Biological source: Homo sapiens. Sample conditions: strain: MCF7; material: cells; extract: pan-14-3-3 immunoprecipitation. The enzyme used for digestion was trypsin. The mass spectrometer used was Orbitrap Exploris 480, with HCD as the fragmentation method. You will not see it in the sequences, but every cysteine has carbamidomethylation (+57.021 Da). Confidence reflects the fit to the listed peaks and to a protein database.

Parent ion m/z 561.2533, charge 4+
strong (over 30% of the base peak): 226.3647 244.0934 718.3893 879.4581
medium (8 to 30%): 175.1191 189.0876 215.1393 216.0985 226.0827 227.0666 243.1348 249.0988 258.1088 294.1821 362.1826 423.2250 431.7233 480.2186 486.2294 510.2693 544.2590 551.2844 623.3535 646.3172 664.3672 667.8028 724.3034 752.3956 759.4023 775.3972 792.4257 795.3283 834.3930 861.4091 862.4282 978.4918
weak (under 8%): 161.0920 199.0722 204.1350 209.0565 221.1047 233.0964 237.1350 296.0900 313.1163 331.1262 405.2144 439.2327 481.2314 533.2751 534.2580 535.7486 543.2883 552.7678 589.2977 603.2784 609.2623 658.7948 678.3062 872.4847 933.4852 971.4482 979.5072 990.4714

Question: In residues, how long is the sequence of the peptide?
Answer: A total of 19 residues.

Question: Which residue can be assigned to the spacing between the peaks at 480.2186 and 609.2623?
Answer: The gap comes to 129.0437. The residue that fits is glutamate (E), residue mass 129.0426.

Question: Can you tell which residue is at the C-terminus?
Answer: It is arginine (R).

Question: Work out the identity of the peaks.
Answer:
  175.1191 y1+
  678.3062 y5+
  834.3930 y7+
  971.4482 y8+
  486.2294 y8++
  603.2784 y10++
  667.8028 y11++
  237.1350 b2+
  480.2186 b4+
  609.2623 b5+
  795.3283 b7+
  658.7948 y11-H2O++

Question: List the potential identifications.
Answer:
#1 HVDQEDAIEAYHGVCQTNR, 99%
Likely also present: LEQEIATYR, charge 2, m/z 561.79; its peaks: b2+ 243.1348, y3+ 439.2327, y4+ 510.2693, y5+ 623.3535, y6+ 752.3956